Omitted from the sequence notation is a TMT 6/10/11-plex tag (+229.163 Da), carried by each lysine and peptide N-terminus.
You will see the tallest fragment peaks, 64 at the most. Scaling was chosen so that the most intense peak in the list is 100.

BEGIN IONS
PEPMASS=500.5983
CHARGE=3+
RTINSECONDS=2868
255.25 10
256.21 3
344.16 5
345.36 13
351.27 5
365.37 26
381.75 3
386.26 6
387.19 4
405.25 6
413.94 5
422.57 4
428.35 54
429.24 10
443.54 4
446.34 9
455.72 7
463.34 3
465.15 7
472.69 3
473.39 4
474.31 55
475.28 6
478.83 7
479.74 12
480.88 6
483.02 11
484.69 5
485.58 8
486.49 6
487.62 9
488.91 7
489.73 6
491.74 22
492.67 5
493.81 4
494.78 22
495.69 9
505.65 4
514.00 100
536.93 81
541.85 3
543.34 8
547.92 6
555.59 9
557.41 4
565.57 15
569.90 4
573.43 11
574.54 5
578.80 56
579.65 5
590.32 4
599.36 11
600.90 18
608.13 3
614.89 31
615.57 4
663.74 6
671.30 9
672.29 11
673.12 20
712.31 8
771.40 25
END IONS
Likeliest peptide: DEVRPMDGVPR - 99%
Mods: only the fixed ones
Chemical formula: C60[13C]4H107N18[15N]O20S
Calculated mass: 1498.7765 Da
Error: -2.3 ppm
Intensity explained: 64%
Cleavages seen: 8 of 10
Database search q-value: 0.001
Order taken from the database: P5-M6, P10-R11
Ions assigned:
255.25 y2-NH3
345.36 b1
365.37 b4^2
428.35 y4
429.24 y4 M+1
446.34 a2
474.31 b2
475.28 b2 M+1
479.74 b6^2
494.78 precursor-H2O^3
514.00 y9^2
536.93 b7^2
543.34 y5
565.57 b8^2
573.43 b3
574.54 b3 M+1
578.80 y10^2
614.89 b9^2
771.40 y7

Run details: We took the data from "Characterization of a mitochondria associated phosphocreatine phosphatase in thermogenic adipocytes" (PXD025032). Organism of origin: Mus musculus. Adipose tissue lysed in SDS buffer, reduced, alkylated, methanol/chloroform precipitated, Lys-C/trypsin digested, C18 cleanup, TMTpro labelled and pooled, basic pH reversed-phase fractionation, LC-MS on Orbitrap Fusion Lumos. For digestion, trypsin was used. Instrument: Orbitrap Fusion Lumos; fragmentation: CID. Fragment masses are of low resolution, good to about 0.5 m/z.